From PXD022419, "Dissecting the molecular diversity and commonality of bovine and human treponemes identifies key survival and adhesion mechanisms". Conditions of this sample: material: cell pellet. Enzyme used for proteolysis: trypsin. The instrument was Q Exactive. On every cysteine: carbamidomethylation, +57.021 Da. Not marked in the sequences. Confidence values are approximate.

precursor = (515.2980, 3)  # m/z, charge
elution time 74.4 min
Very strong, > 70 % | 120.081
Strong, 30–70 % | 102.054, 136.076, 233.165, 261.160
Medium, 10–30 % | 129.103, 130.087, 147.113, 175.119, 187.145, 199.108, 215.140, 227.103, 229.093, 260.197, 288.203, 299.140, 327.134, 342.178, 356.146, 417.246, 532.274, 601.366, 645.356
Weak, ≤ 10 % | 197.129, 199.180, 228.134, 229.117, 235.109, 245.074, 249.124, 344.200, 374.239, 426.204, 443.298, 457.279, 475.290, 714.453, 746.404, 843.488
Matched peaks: 102.054: Imm-E, 120.081: Imm-F, 129.103: y1-H2O, 130.087: y1-NH3, 147.113: y1, 187.145: y3^2+, 197.129: int IT-H2O, 199.108: int TP, 215.140: int IT, 227.103: int PE, 228.134: int IN, 229.093: int NN, 233.165: a2, 260.197: y2, 261.160: b2, 342.178: int INN, 356.146: int PEE, 457.279: b4-H2O, 475.290: b4, 601.366: y5, 714.453: y6, 843.488: y7
Sequence: FIITPEEINNILK
Confidence: 0.99
Modified residues: none | Molecular formula: C72H118N16O21 | Bond coverage: 8 of 12 | Residues whose order the peaks leave open: F1-I2, I3-T4, P5-E6
Probable co-eluting peptide: YYVIDFTLDELR (3+), giving 175.119: y1, 288.203: y2, 327.134: b2, 417.246: y3, 426.204: b3, 532.274: y4, 645.356: y5, 746.404: y6